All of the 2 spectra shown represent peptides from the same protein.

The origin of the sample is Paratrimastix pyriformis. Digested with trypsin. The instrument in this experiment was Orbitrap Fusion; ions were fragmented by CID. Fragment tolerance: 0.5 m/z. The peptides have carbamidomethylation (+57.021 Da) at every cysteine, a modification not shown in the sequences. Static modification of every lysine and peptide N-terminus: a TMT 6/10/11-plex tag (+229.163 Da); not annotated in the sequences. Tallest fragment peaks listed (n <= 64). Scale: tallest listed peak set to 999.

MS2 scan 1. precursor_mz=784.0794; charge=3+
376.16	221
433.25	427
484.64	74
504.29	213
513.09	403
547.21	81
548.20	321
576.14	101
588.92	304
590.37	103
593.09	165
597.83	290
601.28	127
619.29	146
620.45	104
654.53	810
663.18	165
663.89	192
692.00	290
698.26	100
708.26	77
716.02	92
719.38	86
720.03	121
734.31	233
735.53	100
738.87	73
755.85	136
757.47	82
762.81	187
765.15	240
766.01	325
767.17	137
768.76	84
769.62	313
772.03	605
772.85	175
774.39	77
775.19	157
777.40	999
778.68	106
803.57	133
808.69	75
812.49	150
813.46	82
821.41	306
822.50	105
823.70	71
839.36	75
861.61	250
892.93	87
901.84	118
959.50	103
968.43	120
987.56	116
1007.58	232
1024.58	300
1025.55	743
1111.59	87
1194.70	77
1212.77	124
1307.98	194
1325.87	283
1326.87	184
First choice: LLLEYYSTIGM(+15.99)SDADGK
Confidence in the match: 0.99
Peak assignments: 376.16 is y1, 433.25 is y2, 548.20 is y3, 619.29 is y4, 734.31 is y5, 821.41 is y6, 968.43 is y7, 484.64 is y7++, 1025.55 is y8, 513.09 is y8++, 698.26 is b4, 861.61 is b5, 1024.58 is b6, 1111.59 is b7, 1212.77 is b8, 1325.87 is b9, 692.00 is b10++, 901.84 is b14++, 959.50 is b15++, 601.28 is y4-H2O, 1194.70 is b8-H2O, 597.83 is b8-H2O++, 654.53 is b9-H2O++, 892.93 is b14-H2O++, 822.50 is y6 isotope, 1326.87 is b9 isotope

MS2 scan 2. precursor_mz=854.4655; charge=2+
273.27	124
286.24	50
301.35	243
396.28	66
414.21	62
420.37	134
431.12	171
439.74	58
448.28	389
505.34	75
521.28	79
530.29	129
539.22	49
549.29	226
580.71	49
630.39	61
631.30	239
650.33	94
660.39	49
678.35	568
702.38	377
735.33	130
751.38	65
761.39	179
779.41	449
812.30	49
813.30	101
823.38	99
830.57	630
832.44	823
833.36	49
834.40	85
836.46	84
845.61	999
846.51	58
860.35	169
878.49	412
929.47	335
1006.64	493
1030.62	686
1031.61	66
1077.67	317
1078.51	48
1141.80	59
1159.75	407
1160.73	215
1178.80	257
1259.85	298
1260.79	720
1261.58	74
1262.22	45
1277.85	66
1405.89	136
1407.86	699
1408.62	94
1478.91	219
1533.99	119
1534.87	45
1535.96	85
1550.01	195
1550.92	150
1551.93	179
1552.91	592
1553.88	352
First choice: AFTETVQATVQQR
Confidence in the match: 0.99
Peak assignments: 431.12 is y3, 530.29 is y4, 631.30 is y5, 702.38 is y6, 830.57 is y7, 929.47 is y8, 1030.62 is y9, 1159.75 is y10, 580.71 is y10++, 1260.79 is y11, 1407.86 is y12, 301.35 is b1, 448.28 is b2, 549.29 is b3, 678.35 is b4, 779.41 is b5, 878.49 is b6, 1006.64 is b7, 1077.67 is b8, 1178.80 is b9, 1277.85 is b10, 1405.89 is b11, 1533.99 is b12, 286.24 is y2-NH3, 414.21 is y3-NH3, 812.30 is y7-H2O, 1141.80 is y10-H2O, 660.39 is b4-H2O, 761.39 is b5-H2O, 860.35 is b6-H2O, 1259.85 is b10-H2O, 273.27 is a1, 420.37 is a2, 521.28 is a3, 650.33 is a4, 751.38 is a5, 845.61 is parent-H2O++, 1031.61 is y9 isotope, 1078.51 is b8 isotope, 1534.87 is b12 isotope

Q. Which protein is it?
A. Coatomer subunit beta (PAPYR_2611, A0ABQ8US33).

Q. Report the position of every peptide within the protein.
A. LLLEYYSTIGMSDADGK (62-78), AFTETVQATVQQR (672-684).

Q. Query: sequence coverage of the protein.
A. 30 of 1014 residues covered (3%).